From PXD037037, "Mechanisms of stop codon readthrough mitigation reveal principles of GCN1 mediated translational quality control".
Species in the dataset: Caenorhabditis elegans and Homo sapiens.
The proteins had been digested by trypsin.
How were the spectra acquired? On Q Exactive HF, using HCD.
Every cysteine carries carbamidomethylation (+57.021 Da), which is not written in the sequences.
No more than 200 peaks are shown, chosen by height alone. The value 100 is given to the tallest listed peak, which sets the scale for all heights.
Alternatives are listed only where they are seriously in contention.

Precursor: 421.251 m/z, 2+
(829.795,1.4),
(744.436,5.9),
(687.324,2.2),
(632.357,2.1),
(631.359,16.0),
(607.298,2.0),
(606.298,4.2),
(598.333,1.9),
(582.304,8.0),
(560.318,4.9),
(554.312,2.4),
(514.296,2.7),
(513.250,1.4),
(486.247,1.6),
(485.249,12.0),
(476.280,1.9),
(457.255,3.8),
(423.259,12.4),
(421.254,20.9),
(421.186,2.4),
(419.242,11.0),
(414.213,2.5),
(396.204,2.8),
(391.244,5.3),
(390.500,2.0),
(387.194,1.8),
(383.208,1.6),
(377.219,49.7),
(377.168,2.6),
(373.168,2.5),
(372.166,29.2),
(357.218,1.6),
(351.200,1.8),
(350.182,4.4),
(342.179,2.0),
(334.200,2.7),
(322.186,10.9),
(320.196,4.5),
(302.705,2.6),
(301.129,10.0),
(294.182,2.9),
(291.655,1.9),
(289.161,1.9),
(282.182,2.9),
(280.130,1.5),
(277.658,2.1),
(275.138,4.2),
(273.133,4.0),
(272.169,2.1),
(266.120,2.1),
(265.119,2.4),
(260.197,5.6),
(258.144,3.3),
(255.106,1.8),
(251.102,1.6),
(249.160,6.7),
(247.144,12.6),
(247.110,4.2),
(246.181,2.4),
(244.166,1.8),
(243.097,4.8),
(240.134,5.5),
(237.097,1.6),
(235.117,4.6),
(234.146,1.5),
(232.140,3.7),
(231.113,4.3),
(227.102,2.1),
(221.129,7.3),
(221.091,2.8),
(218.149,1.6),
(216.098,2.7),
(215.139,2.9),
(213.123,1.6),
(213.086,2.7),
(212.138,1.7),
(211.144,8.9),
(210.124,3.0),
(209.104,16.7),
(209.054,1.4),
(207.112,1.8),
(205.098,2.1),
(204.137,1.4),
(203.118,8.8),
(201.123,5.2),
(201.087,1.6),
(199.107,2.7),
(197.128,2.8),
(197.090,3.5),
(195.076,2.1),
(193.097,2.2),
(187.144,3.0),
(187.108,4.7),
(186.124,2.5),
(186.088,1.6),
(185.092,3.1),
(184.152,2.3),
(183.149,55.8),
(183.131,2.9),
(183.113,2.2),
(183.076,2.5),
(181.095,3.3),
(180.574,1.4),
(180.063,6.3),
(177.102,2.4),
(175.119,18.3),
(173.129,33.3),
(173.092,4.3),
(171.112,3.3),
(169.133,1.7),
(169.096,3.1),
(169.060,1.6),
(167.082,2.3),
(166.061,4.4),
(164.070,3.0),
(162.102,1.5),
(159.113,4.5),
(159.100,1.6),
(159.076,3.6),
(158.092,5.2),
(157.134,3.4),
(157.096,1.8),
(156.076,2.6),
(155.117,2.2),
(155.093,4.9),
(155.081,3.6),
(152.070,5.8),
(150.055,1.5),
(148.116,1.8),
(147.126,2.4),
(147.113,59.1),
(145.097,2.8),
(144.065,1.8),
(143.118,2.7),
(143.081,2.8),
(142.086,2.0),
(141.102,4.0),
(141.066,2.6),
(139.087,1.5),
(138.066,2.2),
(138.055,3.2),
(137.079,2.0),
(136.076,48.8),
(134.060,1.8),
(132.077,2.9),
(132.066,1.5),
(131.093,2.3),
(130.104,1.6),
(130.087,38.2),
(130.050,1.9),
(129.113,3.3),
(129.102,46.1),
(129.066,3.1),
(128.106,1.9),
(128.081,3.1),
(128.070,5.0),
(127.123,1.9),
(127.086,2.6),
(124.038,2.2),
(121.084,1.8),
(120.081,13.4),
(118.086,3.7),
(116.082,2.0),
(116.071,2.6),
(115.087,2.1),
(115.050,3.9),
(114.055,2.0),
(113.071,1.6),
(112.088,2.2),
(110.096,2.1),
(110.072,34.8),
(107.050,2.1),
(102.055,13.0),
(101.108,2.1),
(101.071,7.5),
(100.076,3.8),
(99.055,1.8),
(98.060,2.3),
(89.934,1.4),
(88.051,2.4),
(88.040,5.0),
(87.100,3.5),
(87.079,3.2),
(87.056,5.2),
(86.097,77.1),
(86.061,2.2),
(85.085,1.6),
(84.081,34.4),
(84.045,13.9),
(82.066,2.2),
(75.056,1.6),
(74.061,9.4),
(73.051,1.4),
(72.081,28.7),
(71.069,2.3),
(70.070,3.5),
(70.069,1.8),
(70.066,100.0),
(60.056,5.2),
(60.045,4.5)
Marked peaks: y1 147.11 | y2 260.20 | y3 423.26 | y4 560.32 | y5 631.36 | y6 744.44 | b2 211.14 | b3 282.18 | b4 419.24 | b4^2 210.12 | b5 582.30 | b5^2 291.66 | y1-H2O 129.10 | y1-NH3 130.09 | a2 183.15 | a4 391.24 | a5 554.31 | internal-AH 209.10 | internal-HY-CO 273.13 | internal-HY 301.13 | internal-IAH 322.19 | internal-AHY 372.17 | internal-HYI 414.21 | internal-IAHY 485.25 | imm. P 70.07 | imm. K-NH3 84.08 | imm. L/I 86.10 | imm. K 101.11 | imm. H 110.07 | imm. Y 136.08 | imm. P isotope 71.07 | imm. K-NH3 isotope 85.09 | imm. L/I isotope 87.10 | imm. Y isotope 137.08 | y1 isotope 148.12 | a2 isotope 184.15 | internal-AHY isotope 373.17 | y5 isotope 632.36
Interpretation: PIAHYIK
P(correct): 0.98
Competing matches: -
PTMs: none; Molecular formula: C41H64N10O9; Calculated monoisotopic mass: 840.4858 Da; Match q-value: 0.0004; From protein: HAUS6_N domain-containing protein (CELE_T23G11.7, P90969); Location: 11-17; Protein's organism: Caenorhabditis elegans; Observed mass: 840.487 Da